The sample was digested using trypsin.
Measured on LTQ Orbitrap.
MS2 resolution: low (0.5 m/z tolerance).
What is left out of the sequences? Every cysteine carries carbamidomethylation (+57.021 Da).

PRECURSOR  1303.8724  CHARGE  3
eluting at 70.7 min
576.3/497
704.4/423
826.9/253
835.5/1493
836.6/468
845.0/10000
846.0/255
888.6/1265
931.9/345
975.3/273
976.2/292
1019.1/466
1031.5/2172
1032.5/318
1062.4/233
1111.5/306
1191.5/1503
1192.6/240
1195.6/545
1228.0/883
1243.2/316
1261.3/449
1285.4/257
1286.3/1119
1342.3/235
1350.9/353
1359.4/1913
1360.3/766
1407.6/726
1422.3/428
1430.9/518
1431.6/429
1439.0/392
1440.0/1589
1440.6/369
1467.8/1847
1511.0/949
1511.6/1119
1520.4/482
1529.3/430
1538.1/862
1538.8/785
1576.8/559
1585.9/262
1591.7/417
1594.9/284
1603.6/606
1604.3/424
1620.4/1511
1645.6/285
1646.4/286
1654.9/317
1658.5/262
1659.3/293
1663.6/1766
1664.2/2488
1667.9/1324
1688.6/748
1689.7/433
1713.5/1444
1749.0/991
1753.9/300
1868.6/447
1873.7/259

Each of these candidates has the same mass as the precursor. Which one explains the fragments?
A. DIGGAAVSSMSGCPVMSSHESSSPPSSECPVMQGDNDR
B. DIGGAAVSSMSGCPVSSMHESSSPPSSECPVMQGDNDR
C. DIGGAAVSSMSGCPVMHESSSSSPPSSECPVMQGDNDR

C - DIGGAAVSSMSGCPVMHESSSSSPPSSECPVMQGDNDR. Ion types: b and y; matched: 33 for A, 31 for B and 36 for C.

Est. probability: 99%
What each peak is: 845.0 = y15++, 1031.5 = y9, 1359.4 = y25++, 1467.8 = y27++, 1663.6 = y31++, 1440.0 = b29++, 1620.4 = y30++, 1191.5 = y10, 835.5 = y7, 1713.5 = y32++, 1667.9 = b33++, 888.6 = y16++, 1749.0 = y33++, 1511.0 = y28++, 1228.0 = y36+++, 1538.1 = b31++, 1688.6 = y15, 1407.6 = y12, 1576.8 = y29++, 1195.6 = y22++, 576.3 = y5, 836.6 = y7 isotope, 1019.1 = y19++, 1689.7 = y15 isotope, 1591.7 = y14, 1439.0 = y26++, 931.9 = y17++, 1032.5 = y9 isotope, 1111.5 = b23++, 1753.9 = b35++, 1873.7 = b19, 1192.6 = y10 isotope, 1062.4 = y20++